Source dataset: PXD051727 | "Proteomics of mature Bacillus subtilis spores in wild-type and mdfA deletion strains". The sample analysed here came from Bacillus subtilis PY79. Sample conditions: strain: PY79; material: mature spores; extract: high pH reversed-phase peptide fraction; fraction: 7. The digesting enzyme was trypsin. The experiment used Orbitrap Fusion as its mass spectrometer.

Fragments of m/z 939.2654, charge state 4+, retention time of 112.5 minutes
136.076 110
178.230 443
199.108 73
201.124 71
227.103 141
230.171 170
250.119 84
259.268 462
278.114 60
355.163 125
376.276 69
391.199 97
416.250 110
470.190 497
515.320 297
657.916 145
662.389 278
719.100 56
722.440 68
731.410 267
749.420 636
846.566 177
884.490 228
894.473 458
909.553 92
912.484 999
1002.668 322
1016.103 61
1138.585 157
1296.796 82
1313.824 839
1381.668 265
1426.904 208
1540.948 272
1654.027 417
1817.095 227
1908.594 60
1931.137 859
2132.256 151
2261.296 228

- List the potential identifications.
  [TMT6plex]-WVFSYPEQDIETVNYLNIPVDRPILFK[TMT6plex] (99%)

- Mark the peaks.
  imm(Y): 136.076
internal PE-CO: 199.108
internal TV: 201.124
internal PE: 227.103
tag ion: 230.171
internal NY-CO: 250.119
internal NY: 278.114
internal PEQ: 355.163
y1: 376.276
internal NYL: 391.199
b1: 416.250
internal PEQD: 470.190
b2: 515.320
b3: 662.389
b4-H2O: 731.410
b4: 749.420
y5: 846.566
a5: 884.490
b5-H2O: 894.473
b5: 912.484
y6: 1002.668
b7: 1138.585
y9-NH3: 1296.796
y9: 1313.824
b9: 1381.668
y10: 1426.904
y11: 1540.948
y12: 1654.027
y13: 1817.095
y14: 1931.137

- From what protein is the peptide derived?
  Quinol oxidase subunit 2 (qoxA, P34957), residues 142 to 168.

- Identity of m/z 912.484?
  m/z 912.484 represents b5, namely the first 5 residues (WVFSY), charge 1+.

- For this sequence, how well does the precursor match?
  The error is +2.7 ppm, given a calculated m/z of 939.2629.

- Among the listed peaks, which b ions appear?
  b1, b2, b3, b4, b5, b7 and b9.